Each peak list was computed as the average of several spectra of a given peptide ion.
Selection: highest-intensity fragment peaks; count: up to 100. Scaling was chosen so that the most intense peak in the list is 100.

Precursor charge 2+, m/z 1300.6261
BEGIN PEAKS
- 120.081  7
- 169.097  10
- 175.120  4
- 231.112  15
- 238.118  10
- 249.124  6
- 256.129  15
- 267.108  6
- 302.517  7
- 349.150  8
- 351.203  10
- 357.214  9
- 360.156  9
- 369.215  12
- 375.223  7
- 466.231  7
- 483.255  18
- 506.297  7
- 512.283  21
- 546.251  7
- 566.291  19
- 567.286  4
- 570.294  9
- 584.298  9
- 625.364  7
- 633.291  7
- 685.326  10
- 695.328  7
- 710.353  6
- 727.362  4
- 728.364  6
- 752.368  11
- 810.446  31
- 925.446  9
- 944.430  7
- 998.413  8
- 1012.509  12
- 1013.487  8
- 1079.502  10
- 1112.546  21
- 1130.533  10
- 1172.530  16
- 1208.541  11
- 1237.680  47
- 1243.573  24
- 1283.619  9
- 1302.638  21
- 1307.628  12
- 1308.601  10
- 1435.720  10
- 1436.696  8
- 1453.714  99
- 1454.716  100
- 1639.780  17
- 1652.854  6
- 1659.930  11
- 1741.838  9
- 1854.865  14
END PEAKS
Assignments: y(13) 13C (1454.72) | y(13) (1453.71) | y(7) (810.45) | y(11) (1243.57) | y(4) (512.28) | internal PASLN (483.26) | y(14) (1639.78) | y(10) (1172.53) | b(2)-H2O (231.11) | internal PAS (256.13) | y(16) (1854.87) | internal PASL (369.22) | y(9) (1012.51) | internal PA (169.10) | y(13)-H2O (1435.72) | internal PAS-H2O (238.12) | b(10)-NH3 (1130.53) | internal PASLNT (584.30) | y(3)-H2O (357.21) | b(3)-H2O (360.16) | y(13)-NH3 (1436.70) | y(5) (625.36) | imm. F (120.08) | b(5) (546.25) | b(9)-NH3 (944.43) | y(3) (375.22) | b(6) (633.29) | internal HE (267.11) | b(2) (249.12) | b(7)-H2O (728.36) | y(13) 2+ (727.36)
Proposed peptide: FTEPASLNTWPIAC[+57.0215]SDGQLHEVK, probability 99%
Calculated monoisotopic mass: 2599.2377 Da
Backbone bonds with an ion: 13 of 22
Order taken from the database: F1-T2, E3-A5, N8-T9, P11-I12, S15-D16, G17-Q18, E21-K23

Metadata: Source species: Escherichia coli. These are HCD spectra.